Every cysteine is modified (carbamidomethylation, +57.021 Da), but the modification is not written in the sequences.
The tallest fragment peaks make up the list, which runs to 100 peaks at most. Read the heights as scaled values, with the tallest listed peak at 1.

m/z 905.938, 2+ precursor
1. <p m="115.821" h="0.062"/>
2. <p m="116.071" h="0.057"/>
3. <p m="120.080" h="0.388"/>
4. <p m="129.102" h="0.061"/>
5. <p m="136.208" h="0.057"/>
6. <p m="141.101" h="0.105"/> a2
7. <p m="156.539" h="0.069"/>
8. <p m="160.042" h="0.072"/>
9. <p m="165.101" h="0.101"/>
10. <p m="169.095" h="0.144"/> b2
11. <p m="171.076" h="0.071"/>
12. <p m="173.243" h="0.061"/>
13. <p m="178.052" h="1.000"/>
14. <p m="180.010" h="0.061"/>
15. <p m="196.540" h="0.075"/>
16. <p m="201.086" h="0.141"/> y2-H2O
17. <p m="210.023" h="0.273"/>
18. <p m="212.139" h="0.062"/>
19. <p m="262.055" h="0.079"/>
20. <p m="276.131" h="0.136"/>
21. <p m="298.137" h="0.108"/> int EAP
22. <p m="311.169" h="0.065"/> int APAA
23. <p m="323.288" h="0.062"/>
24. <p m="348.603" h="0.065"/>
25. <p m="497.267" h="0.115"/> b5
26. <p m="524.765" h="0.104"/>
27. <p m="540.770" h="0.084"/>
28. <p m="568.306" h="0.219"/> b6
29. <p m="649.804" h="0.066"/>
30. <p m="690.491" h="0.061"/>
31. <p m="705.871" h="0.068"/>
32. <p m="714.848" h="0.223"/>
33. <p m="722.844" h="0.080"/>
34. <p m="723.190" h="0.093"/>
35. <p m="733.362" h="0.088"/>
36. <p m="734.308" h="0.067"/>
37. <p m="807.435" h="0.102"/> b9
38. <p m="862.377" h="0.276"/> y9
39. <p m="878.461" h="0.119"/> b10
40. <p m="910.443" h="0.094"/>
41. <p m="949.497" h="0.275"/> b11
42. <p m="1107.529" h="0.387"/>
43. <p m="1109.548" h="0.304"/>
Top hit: APKAEAPAAAAPAESTGTEA [good]
Mods: none; Elemental formula: C76H123N21O30; Calculated mass: 1809.8745 Da; Matched intensity: 27%; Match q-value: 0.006; From protein: Small ribosomal subunit protein uS3 (rpsC, Q9L0D4); Protein positions: 258-277; Neutral mass: 1809.861 Da; Specificity: one end was not made by the enzyme

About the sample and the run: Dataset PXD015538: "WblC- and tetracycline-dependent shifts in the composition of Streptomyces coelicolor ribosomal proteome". Organism(s): Streptomyces coelicolor A3(2). Experimental condition: strain: A3(2); material: 70S ribosome fraction; genotype: wblC deletion mutant; treatment: tetracycline; dose: 0.25 µg/ml; time: 2 h. Digestion protease: trypsin. Instrument = Q Exactive; fragmentation = HCD.